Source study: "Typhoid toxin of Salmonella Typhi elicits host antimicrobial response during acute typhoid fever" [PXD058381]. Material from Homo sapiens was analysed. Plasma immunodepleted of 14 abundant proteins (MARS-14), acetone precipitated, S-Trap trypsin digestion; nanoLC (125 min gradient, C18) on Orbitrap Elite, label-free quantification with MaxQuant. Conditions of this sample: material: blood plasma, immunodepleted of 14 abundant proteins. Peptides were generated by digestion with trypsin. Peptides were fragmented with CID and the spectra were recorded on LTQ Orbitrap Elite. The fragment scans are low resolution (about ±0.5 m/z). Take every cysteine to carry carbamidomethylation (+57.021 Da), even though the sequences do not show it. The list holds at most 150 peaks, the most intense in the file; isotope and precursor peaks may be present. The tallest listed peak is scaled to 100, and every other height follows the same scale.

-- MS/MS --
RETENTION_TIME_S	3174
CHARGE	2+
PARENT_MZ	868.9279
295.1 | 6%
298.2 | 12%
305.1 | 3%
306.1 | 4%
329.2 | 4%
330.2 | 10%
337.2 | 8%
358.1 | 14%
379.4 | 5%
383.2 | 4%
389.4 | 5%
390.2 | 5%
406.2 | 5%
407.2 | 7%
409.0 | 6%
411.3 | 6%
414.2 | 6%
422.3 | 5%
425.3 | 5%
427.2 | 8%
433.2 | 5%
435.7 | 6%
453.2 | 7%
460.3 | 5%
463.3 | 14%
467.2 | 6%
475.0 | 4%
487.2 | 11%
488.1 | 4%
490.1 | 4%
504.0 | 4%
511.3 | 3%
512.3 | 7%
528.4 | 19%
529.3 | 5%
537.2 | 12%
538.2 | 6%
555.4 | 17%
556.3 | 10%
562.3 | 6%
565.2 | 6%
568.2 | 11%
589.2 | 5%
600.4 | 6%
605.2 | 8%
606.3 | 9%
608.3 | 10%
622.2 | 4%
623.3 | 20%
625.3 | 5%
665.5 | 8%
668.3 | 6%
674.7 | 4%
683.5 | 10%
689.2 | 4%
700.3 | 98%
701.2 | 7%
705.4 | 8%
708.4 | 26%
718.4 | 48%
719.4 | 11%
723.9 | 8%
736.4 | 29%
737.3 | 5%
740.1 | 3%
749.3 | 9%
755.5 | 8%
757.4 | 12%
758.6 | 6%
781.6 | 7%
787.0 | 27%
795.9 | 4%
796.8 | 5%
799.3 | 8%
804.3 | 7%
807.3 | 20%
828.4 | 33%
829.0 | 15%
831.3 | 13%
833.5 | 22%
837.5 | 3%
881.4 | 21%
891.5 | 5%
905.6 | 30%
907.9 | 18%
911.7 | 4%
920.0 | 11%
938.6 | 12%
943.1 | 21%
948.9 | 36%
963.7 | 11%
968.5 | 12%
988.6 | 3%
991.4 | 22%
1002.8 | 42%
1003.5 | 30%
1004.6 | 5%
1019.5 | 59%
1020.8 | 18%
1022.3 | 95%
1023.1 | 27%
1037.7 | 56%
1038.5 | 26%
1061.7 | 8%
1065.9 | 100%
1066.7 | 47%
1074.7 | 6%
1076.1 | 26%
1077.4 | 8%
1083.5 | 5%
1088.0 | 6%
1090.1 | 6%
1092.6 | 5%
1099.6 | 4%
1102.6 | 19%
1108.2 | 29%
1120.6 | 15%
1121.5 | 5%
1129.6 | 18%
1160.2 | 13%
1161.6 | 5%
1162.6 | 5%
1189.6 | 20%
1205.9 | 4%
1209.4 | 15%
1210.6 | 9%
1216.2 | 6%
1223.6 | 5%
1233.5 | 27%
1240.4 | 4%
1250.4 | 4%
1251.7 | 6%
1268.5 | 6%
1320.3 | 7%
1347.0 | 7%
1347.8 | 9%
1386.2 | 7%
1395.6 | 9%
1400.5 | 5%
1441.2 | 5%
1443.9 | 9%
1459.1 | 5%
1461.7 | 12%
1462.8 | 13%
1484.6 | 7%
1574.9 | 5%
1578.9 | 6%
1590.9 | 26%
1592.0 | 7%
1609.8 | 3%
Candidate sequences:
#1 (fo)-LRTEGDGVYTLNNEK - 0.65
#2 LRT(fo)EGDGVYTLNNEK - 0.05
#3 another sequence or form - 0.30
Neutral mass: 1735.841 Da
Peak annotations, assuming the first: 718.4: y6, 881.4: y7, 1037.7: y9, 1209.4: y11, 298.2: b2, 528.4: b4, 700.3: b6, 757.4: b7, 1019.5: b9, 1120.6: b10, 1233.5: b11, 1347.8: b12, 1461.7: b13, 1590.9: b14, 487.2: y4-NH3, 600.4: y5-NH3, 1578.9: y14-NH3, 511.3: b4-NH3, 568.2: b5-NH3, 1102.6: b10-H2O, 488.1: y4-NH3 isotope, 529.3: b4 isotope, 701.2: b6 isotope, 719.4: y6 isotope, 758.6: b7 isotope, 1038.5: y9 isotope, 1121.5: b10 isotope, 1210.6: y11 isotope, 1462.8: b13 isotope, 1592.0: b14 isotope